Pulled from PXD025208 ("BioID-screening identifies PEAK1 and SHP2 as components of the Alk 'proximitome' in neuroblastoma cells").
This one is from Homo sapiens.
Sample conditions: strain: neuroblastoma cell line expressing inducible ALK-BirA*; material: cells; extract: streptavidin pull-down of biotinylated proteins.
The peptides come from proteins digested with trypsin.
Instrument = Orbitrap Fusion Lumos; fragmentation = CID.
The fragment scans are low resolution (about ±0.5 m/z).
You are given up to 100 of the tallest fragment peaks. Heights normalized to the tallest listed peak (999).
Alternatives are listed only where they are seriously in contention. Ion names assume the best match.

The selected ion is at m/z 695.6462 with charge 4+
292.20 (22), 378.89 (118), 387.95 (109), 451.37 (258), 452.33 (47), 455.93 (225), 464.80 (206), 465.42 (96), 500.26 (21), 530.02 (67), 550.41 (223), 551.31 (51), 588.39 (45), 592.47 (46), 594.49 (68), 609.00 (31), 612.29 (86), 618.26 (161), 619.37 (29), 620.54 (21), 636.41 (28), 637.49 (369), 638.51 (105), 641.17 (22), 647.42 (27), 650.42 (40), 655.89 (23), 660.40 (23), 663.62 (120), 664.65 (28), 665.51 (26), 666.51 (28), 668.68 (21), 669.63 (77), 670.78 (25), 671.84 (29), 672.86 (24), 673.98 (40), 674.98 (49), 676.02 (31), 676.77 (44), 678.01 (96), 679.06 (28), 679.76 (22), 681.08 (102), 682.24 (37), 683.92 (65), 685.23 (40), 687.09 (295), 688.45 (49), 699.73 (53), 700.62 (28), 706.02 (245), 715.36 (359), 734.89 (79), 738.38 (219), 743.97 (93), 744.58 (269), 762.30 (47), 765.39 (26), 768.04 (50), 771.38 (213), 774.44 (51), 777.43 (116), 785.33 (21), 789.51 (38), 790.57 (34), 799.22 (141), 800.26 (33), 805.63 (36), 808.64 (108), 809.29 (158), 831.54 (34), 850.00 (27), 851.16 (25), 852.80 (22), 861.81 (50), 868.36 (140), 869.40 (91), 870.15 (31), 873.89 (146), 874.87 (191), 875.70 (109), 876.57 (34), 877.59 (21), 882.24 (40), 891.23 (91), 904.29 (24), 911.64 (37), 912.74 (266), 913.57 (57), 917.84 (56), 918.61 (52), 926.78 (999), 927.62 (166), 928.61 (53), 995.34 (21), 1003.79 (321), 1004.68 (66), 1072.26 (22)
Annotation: 451.37 [y1 +K(+304.21)], 550.41 [y2 +V], 637.49 [y3 +S], 831.54 [y5 +GH], 464.80 [y6^2+ +P], 799.22 [b11^2+], 891.23 [b13^2+ +PS], 926.78 [b14^2+ +A], 715.36 [b17^3+ +PGH], 777.43 [b19^3+ +SV], 387.95 [b4^2+ or y4^2+], 618.26 [b14^3+ or a3], 1003.79 [y16^2+ or b16^2+], 452.33 [y1 isotope], 551.31 [y2 isotope], 638.51 [y3 isotope]
Best hit: (+304.21)-RGQQQRPLEAQPSAPGHSVK(+304.21)
Assignment confidence: 0.99
Calculated monoisotopic mass: 2778.5498 Da
Share of listed intensity explained: 38%
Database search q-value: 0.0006
Protein: Myocardin-related transcription factor B (MRTFB, Q9ULH7)
Residues: 596-615
Protein's organism: Homo sapiens
Measured neutral mass: 2778.556 Da